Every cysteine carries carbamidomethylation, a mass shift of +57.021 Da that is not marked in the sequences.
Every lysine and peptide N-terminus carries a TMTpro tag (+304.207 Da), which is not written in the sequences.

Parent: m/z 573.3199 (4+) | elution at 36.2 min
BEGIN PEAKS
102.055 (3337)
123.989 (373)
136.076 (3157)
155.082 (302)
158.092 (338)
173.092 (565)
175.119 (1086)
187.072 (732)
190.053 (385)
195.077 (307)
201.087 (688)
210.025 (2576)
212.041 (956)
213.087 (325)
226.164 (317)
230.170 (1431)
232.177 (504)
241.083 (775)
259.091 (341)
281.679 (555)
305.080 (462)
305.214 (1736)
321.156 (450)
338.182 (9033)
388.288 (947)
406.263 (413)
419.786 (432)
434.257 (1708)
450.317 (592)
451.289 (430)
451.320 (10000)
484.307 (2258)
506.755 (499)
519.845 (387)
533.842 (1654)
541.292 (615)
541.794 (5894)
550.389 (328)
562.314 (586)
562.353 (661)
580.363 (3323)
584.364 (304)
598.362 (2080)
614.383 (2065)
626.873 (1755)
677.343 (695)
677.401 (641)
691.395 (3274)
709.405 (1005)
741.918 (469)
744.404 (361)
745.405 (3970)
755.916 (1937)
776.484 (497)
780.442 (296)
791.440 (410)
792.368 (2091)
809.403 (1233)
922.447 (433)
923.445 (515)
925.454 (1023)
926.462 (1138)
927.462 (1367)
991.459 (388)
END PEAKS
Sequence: TKEVEGEEAEEK
ID confidence: 0.99
PTMs: only the fixed ones | Elemental formula: C80[13C]21H167N17[15N]6O35 | Mass error: -0.7 ppm | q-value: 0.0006
Peak assignments: {"102.055": "immonium E", "226.164": "y1++", "281.679": "y2-H2O++", "305.214": "intact tag", "406.263": "b1", "419.786": "b2++", "451.320": "y1", "484.307": "b3++", "533.842": "b4++", "562.353": "y2-H2O", "580.363": "y2", "598.362": "b5++", "626.873": "b6++", "691.395": "b7++", "709.405": "y3", "755.916": "b8++", "780.442": "y4", "791.440": "b9++"}

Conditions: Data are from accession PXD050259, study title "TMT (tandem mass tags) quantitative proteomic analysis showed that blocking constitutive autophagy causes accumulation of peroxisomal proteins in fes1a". Derived from Arabidopsis thaliana. Sample conditions: material: seedlings; medium: MS solid medium. Protein cleavage by trypsin. Tandem mass spectra were obtained on Q Exactive HF by means of HCD fragmentation.